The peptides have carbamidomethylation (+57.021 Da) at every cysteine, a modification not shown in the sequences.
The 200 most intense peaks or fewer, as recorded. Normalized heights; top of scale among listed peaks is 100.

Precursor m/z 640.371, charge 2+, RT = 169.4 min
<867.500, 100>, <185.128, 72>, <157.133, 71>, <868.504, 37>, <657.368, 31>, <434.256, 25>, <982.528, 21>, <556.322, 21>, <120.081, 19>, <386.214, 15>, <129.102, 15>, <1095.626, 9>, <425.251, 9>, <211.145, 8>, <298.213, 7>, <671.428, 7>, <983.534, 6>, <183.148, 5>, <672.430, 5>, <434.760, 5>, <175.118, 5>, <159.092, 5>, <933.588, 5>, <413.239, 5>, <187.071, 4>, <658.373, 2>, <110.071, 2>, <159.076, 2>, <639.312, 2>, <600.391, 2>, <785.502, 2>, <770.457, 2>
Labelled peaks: y8 867.50, b2 185.13, a2 157.13, y8 iso1 868.50, y6 657.37, y8^2 434.26, y9 982.53, y5 556.32, y3 386.21, y10 1095.63, y8-H2O^2 425.25, PL internal 211.15, b3 298.21, y9 iso1 983.53, PL-CO internal 183.15, y8^2 iso1 434.76, y1 175.12, b4 413.24, y6 iso1 658.37, TG internal 159.08, y7 770.46
Proposed sequence: ALLDPLTGLPNR, probability 70% or ALIDPLTGLPNR, probability 30%
Precursor neutral mass: 1278.727 Da

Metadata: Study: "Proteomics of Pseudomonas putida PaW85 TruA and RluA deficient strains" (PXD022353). This sample is of Pseudomonas putida KT2440 origin. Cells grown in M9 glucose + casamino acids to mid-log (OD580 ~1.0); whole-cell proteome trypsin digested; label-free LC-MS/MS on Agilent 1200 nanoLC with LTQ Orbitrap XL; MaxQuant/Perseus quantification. Recorded for this sample: strain: PaW85 (KT2440 isogenic); material: whole cells; genotype: wild type; medium: M9 glucose + casamino acids; time: mid-log phase. The proteins underwent trypsin digestion. The instrument was LTQ Orbitrap XL.